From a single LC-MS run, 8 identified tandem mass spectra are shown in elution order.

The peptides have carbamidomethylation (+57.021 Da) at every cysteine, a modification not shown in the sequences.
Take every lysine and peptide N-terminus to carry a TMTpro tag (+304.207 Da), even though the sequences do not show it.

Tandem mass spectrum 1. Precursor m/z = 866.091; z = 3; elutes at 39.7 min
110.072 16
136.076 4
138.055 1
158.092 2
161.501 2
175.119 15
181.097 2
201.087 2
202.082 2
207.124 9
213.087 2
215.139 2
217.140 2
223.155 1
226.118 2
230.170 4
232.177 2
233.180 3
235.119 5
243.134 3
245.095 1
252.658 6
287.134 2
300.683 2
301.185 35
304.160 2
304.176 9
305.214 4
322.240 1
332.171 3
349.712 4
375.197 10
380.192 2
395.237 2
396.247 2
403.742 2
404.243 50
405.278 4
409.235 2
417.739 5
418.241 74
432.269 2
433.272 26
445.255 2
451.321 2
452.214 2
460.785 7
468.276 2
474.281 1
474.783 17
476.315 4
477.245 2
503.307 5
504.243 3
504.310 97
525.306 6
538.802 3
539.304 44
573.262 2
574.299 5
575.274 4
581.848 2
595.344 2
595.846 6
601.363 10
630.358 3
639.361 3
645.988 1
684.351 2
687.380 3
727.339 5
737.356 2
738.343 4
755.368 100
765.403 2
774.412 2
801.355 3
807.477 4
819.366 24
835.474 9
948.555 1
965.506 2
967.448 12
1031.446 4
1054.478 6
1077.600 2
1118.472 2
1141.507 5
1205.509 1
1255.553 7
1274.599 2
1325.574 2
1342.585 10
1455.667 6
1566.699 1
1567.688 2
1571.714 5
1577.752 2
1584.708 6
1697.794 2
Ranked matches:
1. QAPPHIELSNSSPDPM(+15.99)AEAER (prob. 99%)
Order taken from the database: P4-H5, P13-D14, P15-M16
Peak identities:
- H immonium, 110.072
- y1-NH3, 158.092
- y1, 175.119
- int. AE, 201.087
- int. SN, 202.082
- int. PH-CO, 207.124
- int. PD, 213.087
- int. IE-CO, 215.139
- int. PH, 235.119
- int. IE, 243.134
- int. PM(+15.99), 245.095
- y2-NH3, 287.134
- y2, 304.160
- whole tag, 305.214
- int. PPH, 332.171
- y3, 375.197
- int. HIE, 380.192
- a1, 405.278
- b5-H2O++, 409.235
- b5++, 418.241
- b1, 433.272
- int. PPHI, 445.255
- b6++, 474.783
- a2, 476.315
- int. PHIE, 477.245
- y4, 504.243
- b2, 504.310
- b7++, 539.304
- int. PPHIE, 574.299
- y5, 575.274
- b8++, 595.846
- b3, 601.363
- b9-H2O++, 630.358
- b9++, 639.361
- b10-H2O++, 687.380
- y7-CH4SO, 755.368
- b12-H2O++, 774.412
- y7-H2O, 801.355
- a5, 807.477
- y7, 819.366
- b5, 835.474
- b6, 948.555
- y9-CH4SO, 967.448
- y9, 1031.446
- y10-CH4SO, 1054.478
- b7, 1077.600
- y10, 1118.472
- y11-CH4SO, 1141.507
- y11, 1205.509
- y12-CH4SO, 1255.553
- y13-CH4SO, 1342.585
- y14-CH4SO, 1455.667
- y15-CH4SO, 1584.708
- y16-CH4SO, 1697.794

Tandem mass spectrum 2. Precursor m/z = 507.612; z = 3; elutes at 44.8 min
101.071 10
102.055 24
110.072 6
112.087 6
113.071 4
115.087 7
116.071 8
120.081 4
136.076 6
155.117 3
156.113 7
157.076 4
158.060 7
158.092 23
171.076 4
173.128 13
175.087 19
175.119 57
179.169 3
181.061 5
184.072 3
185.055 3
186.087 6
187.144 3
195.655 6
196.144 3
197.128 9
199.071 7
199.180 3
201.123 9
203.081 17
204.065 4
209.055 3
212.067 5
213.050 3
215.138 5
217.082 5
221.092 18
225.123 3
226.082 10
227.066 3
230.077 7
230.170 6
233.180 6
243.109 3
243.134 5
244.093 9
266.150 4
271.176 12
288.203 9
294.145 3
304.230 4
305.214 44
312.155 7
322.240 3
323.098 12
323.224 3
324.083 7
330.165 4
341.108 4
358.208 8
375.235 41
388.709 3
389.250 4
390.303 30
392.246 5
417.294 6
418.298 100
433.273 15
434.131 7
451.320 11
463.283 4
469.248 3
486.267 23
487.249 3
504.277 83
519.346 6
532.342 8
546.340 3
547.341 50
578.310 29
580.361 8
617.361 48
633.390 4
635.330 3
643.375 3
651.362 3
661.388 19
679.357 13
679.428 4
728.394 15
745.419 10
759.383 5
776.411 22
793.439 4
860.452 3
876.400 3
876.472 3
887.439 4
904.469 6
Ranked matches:
1. LENDQIESLR (prob. 99%)
Order taken from the database: none
Peak identities:
- Q immonium, 101.071
- E immonium, 102.055
- R-NH3 immonium, 112.087
- y1-NH3, 158.092
- int. SL-CO, 173.128
- y1, 175.119
- int. ES-H2O, 199.071
- int. SL, 201.123
- int. IE-CO, 215.138
- int. ES, 217.082
- int. IE-H2O, 225.123
- int. EN-H2O, 226.082
- int. ND, 230.077
- int. IE, 243.134
- int. EN, 244.093
- y2-NH3, 271.176
- y2, 288.203
- whole tag, 305.214
- int. IES-H2O, 312.155
- int. IES, 330.165
- y3-NH3, 358.208
- y3, 375.235
- a1, 390.303
- b1, 418.298
- y4-H2O, 486.267
- y4-NH3, 487.249
- y4, 504.277
- a2, 519.346
- b2, 547.341
- y5, 617.361
- a3, 633.390
- b3-H2O, 643.375
- b3, 661.388
- y6-NH3, 728.394
- y6, 745.419
- b4-NH3, 759.383
- b4, 776.411
- y7, 860.452
- a5, 876.472
- b5-NH3, 887.439
- b5, 904.469

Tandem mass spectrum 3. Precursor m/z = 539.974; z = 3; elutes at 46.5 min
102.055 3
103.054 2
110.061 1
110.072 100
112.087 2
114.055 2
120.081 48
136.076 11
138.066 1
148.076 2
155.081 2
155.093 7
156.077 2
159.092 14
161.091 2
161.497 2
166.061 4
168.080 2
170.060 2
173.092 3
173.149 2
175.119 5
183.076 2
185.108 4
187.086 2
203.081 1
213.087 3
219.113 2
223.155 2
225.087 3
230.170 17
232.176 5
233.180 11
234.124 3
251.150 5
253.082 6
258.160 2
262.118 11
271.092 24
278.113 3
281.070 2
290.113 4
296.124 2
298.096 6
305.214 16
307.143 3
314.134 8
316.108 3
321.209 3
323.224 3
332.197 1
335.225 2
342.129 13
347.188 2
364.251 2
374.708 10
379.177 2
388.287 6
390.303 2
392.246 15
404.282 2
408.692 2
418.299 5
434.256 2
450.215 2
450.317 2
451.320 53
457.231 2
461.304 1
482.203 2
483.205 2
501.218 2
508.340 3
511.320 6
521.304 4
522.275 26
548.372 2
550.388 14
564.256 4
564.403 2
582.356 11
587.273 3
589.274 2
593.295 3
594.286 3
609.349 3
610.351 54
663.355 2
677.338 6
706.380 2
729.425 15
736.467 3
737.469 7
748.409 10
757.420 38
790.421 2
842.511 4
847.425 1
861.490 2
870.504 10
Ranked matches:
1. SFAFLHCK (prob. 85%)
Order taken from the database: F2-A3, H6-C7
Peak identities:
- H immonium, 110.072
- F immonium, 120.081
- int. FA, 219.113
- int. LH-CO, 223.155
- int. LH, 251.150
- int. HC, 298.096
- whole tag, 305.214
- int. AFL, 332.197
- a1, 364.251
- y3++, 374.708
- b1, 392.246
- y1, 451.320
- a2, 511.320
- b2-H2O, 521.304
- a3, 582.356
- b3, 610.351
- a4, 729.425
- y3, 748.409
- b4, 757.420
- a5, 842.511
- y4, 861.490
- b5, 870.504

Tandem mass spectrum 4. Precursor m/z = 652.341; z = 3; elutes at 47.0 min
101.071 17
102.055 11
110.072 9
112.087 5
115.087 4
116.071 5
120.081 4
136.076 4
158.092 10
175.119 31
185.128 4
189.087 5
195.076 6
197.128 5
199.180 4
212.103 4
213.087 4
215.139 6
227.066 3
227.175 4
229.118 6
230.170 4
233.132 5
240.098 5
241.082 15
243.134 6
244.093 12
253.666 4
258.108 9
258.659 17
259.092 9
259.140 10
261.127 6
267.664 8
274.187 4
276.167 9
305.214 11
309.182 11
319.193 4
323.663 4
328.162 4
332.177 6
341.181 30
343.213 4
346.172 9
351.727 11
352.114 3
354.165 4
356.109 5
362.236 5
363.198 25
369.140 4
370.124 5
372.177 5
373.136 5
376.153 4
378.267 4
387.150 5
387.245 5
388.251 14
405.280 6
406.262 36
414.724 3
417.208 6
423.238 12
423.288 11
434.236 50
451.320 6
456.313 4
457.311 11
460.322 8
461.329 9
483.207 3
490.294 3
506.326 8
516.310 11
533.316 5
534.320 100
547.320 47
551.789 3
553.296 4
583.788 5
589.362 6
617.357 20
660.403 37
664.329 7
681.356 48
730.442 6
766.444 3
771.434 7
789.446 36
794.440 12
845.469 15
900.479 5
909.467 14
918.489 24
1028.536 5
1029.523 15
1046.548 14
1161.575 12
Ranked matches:
1. TQM(+15.99)LDQEELLASTR (prob. 99%)
Order taken from the database: none
Peak identities:
- Q immonium, 101.071
- E immonium, 102.055
- R-NH3 immonium, 112.087
- y1-NH3, 158.092
- y1, 175.119
- int. LA, 185.128
- int. ST, 189.087
- int. LL-CO, 199.180
- int. EL-CO, 215.139
- int. LL, 227.175
- int. LD, 229.118
- int. M(+15.99)L-CO, 233.132
- int. QE-H2O, 240.098
- int. EE-H2O, 241.082
- int. EL, 243.134
- int. DQ, 244.093
- int. QE, 258.108
- int. EE, 259.092
- y2-NH3, 259.140
- int. M(+15.99)L, 261.127
- y2, 276.167
- whole tag, 305.214
- y3-NH3, 346.172
- int. EEL-H2O, 354.165
- y3, 363.198
- int. QEE-H2O, 369.140
- int. EEL, 372.177
- int. DQE, 373.136
- int. M(+15.99)LD, 376.153
- a1, 378.267
- int. QEE, 387.150
- b1, 406.262
- y4-NH3, 417.208
- y4, 434.236
- a2, 506.326
- b2-H2O, 516.310
- b2, 534.320
- y5, 547.320
- b3-CH4SO, 617.357
- y6, 660.403
- b3-NH3, 664.329
- b3, 681.356
- b4-CH4SO, 730.442
- a4, 766.444
- y7-H2O, 771.434
- y7, 789.446
- b4, 794.440
- b5-CH4SO, 845.469
- y8-H2O, 900.479
- b5, 909.467
- y8, 918.489
- y9-H2O, 1028.536
- y9-NH3, 1029.523
- y9, 1046.548
- y10, 1161.575

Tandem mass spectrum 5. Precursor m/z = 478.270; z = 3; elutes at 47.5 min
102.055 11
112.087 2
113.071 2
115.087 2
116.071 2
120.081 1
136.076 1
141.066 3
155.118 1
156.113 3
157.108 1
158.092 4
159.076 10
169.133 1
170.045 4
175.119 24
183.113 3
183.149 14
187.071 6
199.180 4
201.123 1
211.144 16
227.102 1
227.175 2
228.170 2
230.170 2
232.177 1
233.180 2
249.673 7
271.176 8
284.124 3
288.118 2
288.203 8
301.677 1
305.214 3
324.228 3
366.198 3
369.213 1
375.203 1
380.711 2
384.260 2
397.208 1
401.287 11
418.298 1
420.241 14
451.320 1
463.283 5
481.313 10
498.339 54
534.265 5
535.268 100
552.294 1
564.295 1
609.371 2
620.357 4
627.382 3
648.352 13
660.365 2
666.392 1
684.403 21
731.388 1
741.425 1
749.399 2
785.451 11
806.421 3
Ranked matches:
1. DDITGEPLIR (prob. 99%)
Order taken from the database: none
Peak identities:
- E immonium, 102.055
- R-NH3 immonium, 112.087
- int. TG-H2O, 141.066
- y1-H2O, 157.108
- y1-NH3, 158.092
- int. TG, 159.076
- y1, 175.119
- int. PL-CO, 183.149
- int. GE, 187.071
- int. LI-CO, 199.180
- int. PL, 211.144
- int. EP, 227.102
- int. LI, 227.175
- y4++, 249.673
- y2-NH3, 271.176
- int. GEP, 284.124
- int. TGE, 288.118
- y2, 288.203
- whole tag, 305.214
- int. PLI, 324.228
- y3-NH3, 384.260
- int. GEPL, 397.208
- y3, 401.287
- b1, 420.241
- y4-NH3, 481.313
- y4, 498.339
- b2, 535.268
- y5-H2O, 609.371
- a3, 620.357
- y5, 627.382
- b3, 648.352
- y6-H2O, 666.392
- y6, 684.403
- b4-H2O, 731.388
- b4, 749.399
- y7, 785.451
- b5, 806.421

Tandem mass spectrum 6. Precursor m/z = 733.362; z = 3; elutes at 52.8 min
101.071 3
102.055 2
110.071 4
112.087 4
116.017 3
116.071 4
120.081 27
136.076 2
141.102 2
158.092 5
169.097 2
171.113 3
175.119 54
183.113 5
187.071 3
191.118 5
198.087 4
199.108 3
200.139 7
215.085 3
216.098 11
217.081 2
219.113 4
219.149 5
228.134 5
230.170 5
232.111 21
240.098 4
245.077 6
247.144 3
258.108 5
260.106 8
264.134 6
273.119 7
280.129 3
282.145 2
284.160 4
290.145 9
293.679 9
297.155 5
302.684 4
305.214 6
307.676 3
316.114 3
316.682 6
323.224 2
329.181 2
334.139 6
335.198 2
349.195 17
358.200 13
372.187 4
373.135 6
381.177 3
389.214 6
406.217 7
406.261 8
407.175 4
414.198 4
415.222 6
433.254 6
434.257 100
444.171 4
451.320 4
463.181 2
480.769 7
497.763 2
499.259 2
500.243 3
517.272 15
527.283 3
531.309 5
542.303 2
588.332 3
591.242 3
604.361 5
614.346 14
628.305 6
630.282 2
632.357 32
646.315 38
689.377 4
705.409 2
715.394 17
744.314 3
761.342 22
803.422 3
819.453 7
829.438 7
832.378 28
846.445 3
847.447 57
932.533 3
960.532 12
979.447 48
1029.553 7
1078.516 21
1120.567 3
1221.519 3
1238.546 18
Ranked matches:
1. EPTTNICVFADEQVDR (prob. 99%)
Order taken from the database: T4-N5
Peak identities:
- Q immonium, 101.071
- E immonium, 102.055
- R-NH3 immonium, 112.087
- F immonium, 120.081
- y1-NH3, 158.092
- int. PT-CO, 171.113
- y1, 175.119
- int. AD, 187.071
- int. FA-CO, 191.118
- int. TN-H2O, 198.087
- int. PT, 199.108
- int. NI-CO, 200.139
- int. TN, 216.098
- int. DE-CO, 217.081
- int. FA, 219.113
- int. VF-CO, 219.149
- int. NI, 228.134
- int. CV-CO, 232.111
- int. EQ-H2O, 240.098
- int. DE, 245.077
- int. VF, 247.144
- int. EQ, 258.108
- int. CV, 260.106
- y2-NH3, 273.119
- y2, 290.145
- whole tag, 305.214
- int. ADE, 316.114
- int. TNI, 329.181
- int. FAD, 334.139
- y3-NH3, 372.187
- int. DEQ, 373.135
- y6++, 381.177
- y3, 389.214
- a1, 406.261
- int. CVF, 407.175
- int. PTTN, 414.198
- b1, 434.257
- int. ADEQ, 444.171
- int. FADE, 463.181
- y4-H2O, 499.259
- y4-NH3, 500.243
- y4, 517.272
- int. PTTNI, 527.283
- b2, 531.309
- a3, 604.361
- b3-H2O, 614.346
- y5-H2O, 628.305
- b3, 632.357
- y5, 646.315
- b4-H2O, 715.394
- y6-NH3, 744.314
- y6, 761.342
- a5, 819.453
- b5-H2O, 829.438
- y7, 832.378
- b5, 847.447
- a6, 932.533
- b6, 960.532
- y8, 979.447
- y9, 1078.516
- b7, 1120.567
- y10-NH3, 1221.519
- y10, 1238.546

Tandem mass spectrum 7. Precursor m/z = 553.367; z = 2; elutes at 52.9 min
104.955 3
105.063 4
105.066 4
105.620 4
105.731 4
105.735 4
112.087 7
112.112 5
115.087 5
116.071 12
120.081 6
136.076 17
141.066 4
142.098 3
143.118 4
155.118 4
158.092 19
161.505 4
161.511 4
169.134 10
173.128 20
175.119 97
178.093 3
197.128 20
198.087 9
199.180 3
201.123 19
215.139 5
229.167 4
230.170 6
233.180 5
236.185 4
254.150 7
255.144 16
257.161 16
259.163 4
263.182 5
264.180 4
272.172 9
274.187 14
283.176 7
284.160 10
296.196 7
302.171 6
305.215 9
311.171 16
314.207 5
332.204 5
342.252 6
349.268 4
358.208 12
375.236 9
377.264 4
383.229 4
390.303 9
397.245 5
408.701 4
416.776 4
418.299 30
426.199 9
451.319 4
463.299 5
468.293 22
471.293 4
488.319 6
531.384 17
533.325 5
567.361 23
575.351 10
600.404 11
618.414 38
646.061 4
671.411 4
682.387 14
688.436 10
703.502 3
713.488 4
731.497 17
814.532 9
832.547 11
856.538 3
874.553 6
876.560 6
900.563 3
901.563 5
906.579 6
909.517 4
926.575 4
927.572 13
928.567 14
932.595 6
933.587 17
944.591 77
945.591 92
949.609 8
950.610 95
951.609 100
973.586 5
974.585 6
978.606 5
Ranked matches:
1. LLSITVR (prob. 99%)
Order taken from the database: none
Peak identities:
- R-NH3 immonium, 112.087
- y1-NH3, 158.092
- y1, 175.119
- y2-NH3, 257.161
- y2, 274.187
- int. SIT-H2O, 284.160
- int. LSI-H2O, 296.196
- int. SIT, 302.171
- whole tag, 305.215
- int. LSI, 314.207
- y3-NH3, 358.208
- y3, 375.236
- a1, 390.303
- b1, 418.299
- y4-NH3, 471.293
- y4, 488.319
- b2, 531.384
- y5, 575.351
- b3-H2O, 600.404
- b3, 618.414
- y6-NH3, 671.411
- y6, 688.436
- a4, 703.502
- b4-H2O, 713.488
- b4, 731.497
- b5-H2O, 814.532
- b5, 832.547

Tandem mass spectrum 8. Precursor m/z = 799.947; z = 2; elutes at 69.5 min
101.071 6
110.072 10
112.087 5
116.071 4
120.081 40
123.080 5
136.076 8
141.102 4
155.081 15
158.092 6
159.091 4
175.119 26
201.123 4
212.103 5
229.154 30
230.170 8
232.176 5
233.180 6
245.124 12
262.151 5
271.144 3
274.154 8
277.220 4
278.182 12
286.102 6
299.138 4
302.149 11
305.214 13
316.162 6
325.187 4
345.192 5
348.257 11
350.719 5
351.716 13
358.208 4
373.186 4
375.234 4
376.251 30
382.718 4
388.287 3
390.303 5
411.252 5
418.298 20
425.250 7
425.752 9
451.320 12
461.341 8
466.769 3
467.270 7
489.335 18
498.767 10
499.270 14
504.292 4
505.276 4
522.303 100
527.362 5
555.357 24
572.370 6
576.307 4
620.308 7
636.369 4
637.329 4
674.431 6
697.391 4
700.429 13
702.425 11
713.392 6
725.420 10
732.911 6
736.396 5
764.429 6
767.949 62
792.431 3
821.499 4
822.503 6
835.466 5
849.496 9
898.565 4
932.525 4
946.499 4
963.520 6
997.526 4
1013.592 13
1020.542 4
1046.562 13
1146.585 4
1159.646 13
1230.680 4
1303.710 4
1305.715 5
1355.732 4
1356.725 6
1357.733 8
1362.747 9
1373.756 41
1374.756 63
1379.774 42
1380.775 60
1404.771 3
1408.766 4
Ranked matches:
1. ALM(+15.99)QVVDFLSR (prob. 99%)
Order taken from the database: none
Peak identities:
- Q immonium, 101.071
- R-NH3 immonium, 112.087
- F immonium, 120.081
- y1-NH3, 158.092
- y1, 175.119
- y2-NH3, 245.124
- y2, 262.151
- whole tag, 305.214
- a1, 348.257
- y3-NH3, 358.208
- y3, 375.234
- b1, 376.251
- a2, 461.341
- b2, 489.335
- y4-H2O, 504.292
- y4-NH3, 505.276
- y4, 522.303
- b3-CH4SO, 572.370
- y5-NH3, 620.308
- b3, 636.369
- y5, 637.329
- b4-CH4SO, 700.429
- y6, 736.396
- b4, 764.429
- p-CH4SO++, 767.949
- y7, 835.466
- b6-CH4SO, 898.565
- y8-NH3, 946.499
- y8, 963.520
- b7-CH4SO, 1013.592
- y9-CH4SO, 1046.562
- y10-CH4SO, 1159.646

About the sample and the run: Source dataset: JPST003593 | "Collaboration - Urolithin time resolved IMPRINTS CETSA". The sample comes from Homo sapiens. Time-resolved IMPRINTS-CETSA was used to profile changes in protein thermal stability and abundance in HEK293 cells treated with urolithin. Cells from three biological replicates treated with DMSO or urolithin for 30 min, 2 h, 6 h and 12 h were heated and multiplexed with TMT16 labels, and each multiplex was fractionated before LC-MS. Sample details: strain: HEK293; material: cells; fraction: 2. Cleaved with trypsin. Acquired on Q Exactive with HCD.